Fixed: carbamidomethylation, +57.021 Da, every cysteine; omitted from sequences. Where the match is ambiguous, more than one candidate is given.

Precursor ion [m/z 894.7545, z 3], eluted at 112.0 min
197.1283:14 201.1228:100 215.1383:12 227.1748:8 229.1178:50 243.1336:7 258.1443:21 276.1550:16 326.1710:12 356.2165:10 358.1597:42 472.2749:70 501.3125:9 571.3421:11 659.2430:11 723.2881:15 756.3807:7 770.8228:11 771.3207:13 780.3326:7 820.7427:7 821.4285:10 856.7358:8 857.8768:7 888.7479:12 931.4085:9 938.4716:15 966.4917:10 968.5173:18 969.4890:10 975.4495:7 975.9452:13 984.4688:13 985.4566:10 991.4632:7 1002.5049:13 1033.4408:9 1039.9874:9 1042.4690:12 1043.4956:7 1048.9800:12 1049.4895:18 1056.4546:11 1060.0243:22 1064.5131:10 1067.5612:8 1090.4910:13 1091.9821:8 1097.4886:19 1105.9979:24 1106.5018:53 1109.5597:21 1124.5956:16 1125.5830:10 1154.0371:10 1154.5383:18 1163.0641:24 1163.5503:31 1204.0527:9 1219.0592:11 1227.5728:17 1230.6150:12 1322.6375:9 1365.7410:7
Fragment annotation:
197.1283 int VP
201.1228 a2
215.1383 int LE-CO
229.1178 b2
243.1336 int LE
258.1443 y2-H2O
276.1550 y2
326.1710 int PVE
356.2165 int LEI
358.1597 b3
472.2749 y4
571.3421 y5
723.2881 b12^2
770.8228 b13-H2O^2
771.3207 b13-NH3^2
821.4285 y7
857.8768 b15^2
888.7479 precursor-H2O^3
931.4085 b16^2
968.5173 y8
975.9452 y17-NH3^2
984.4688 y17^2
1039.9874 y18-H2O^2
1048.9800 y18^2
1049.4895 y18^2+i
1056.4546 b18^2
1067.5612 y9
1097.4886 b19-NH3^2
1105.9979 b19^2
1106.5018 y19^2
1124.5956 y10
1154.0371 y20-H2O^2
1154.5383 y20-H2O^2+i
1163.0641 y20^2
1204.0527 b21^2
1219.0592 y21-NH3^2
1227.5728 y21^2
Putative peptide: DLEIDESAQYDKIGVFSYVPVEK + a calcium ion in place of two protons (+37.947 Da) (site open) (prob. 90%)
Protein: Spore membrane component (BATR1942_09340, A0ABM5LYI6); Protein's organism: Bacillus atrophaeus; Observed mass: 2681.242 Da

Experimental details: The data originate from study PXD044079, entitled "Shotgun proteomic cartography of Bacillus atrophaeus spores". The sample analysed here came from Bacillus atrophaeus ATCC 9372. Conditions of this sample: strain: ATCC 9372; material: spores; extract: SDS-PAGE single band, trypsin digest. Proteolytic enzyme: trypsin. These spectra were measured on Q Exactive HF.